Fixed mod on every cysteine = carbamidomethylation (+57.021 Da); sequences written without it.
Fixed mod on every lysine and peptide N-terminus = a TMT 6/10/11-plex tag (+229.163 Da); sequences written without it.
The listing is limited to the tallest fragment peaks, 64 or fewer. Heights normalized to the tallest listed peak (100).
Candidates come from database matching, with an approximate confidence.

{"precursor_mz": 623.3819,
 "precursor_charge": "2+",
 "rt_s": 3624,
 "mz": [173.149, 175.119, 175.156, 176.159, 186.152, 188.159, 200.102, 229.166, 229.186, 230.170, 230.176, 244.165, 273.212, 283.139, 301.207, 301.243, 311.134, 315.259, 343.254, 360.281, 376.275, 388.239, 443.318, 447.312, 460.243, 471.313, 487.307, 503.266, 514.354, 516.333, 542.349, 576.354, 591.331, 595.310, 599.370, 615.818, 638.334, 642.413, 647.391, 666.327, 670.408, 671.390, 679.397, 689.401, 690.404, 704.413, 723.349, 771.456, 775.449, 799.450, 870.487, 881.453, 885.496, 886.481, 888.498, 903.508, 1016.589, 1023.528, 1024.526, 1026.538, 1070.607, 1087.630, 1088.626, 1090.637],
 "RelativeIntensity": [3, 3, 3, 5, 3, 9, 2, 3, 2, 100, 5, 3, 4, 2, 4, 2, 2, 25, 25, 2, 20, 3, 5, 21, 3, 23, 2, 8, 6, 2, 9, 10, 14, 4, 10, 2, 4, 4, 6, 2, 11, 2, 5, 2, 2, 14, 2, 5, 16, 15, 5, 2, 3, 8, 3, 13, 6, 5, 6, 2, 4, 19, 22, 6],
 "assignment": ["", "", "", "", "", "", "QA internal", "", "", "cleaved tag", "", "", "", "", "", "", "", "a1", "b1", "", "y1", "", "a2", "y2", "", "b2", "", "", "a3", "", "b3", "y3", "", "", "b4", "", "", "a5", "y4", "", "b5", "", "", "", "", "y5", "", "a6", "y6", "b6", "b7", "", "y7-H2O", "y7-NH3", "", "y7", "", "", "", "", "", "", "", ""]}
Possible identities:
1. IQAGAEAK (firm, 99%)
PTMs: only the fixed ones
Molecular formula: C49[13C]8H98N12[15N]2O16
Calculated mass: 1244.7494 Da
Intensity explained: 66%
Observed mass: 1244.749 Da
Stretches of unproven order: none

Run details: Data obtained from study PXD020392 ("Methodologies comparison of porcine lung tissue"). Source species: Sus scrofa domesticus. Experimental condition: material: lung tissue; tmt mix: control and hydrogen sulfide inhalation lung samples; fraction: fraction 4. The proteins underwent trypsin digestion. Spectra were acquired by HCD fragmentation; the instrument was Orbitrap Fusion Lumos.